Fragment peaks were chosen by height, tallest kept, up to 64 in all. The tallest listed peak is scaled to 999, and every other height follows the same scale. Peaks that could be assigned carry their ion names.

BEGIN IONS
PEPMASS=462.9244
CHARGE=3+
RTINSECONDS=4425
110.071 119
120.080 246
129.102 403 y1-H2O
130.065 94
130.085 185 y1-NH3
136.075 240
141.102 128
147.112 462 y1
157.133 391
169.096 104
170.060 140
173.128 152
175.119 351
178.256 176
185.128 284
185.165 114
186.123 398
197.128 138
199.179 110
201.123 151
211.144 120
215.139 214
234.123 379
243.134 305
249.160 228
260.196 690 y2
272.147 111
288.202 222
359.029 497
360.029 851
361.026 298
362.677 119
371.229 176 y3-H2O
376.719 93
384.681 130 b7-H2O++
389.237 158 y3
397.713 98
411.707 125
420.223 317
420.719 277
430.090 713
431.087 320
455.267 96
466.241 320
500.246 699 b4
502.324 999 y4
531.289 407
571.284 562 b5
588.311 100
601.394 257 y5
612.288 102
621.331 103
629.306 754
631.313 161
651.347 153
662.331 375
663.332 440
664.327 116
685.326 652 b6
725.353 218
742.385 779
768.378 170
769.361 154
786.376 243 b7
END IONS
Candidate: IRDDANTVLELK, 99%
Molecular formula: C59H103N17O21; Monoisotopic mass: 1385.7514 Da; Matched intensity: 30%; Backbone bonds with an ion: 8 of 11; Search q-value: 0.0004; Neutral mass: 1385.751 Da

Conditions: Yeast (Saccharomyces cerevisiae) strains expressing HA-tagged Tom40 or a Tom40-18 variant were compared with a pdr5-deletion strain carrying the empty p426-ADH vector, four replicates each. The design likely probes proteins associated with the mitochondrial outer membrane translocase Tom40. Digested with trypsin. The data were collected using HCD fragmentation.